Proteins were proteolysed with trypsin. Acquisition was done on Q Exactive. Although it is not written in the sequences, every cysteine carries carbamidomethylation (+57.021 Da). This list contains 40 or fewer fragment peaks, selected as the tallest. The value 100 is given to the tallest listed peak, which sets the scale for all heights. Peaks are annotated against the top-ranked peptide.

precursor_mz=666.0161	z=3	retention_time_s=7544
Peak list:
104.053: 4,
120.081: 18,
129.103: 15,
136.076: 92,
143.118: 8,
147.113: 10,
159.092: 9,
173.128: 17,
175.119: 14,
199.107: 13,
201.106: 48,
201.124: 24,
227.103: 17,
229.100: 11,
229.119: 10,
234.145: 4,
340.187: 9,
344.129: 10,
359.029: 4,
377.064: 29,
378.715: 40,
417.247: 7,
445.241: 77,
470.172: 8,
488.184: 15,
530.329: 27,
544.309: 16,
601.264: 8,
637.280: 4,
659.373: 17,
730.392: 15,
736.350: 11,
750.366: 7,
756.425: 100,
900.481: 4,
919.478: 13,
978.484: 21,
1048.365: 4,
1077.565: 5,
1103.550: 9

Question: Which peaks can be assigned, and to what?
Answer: 175.119: y(1), 417.247: y(3), 530.329: y(4), 659.373: y(5), 756.425: y(6), 378.715: y(6)++, 919.478: y(7), 229.119: b(2), 978.484: b(8), 1077.565: b(9), 201.124: a(2), 199.107: int PE-CO, 227.103: int PE, 340.187: int PEI, 136.076: imm. Y

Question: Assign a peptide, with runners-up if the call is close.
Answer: {"DIIKEYTDVYPEIIER": "almost certain, 99%"}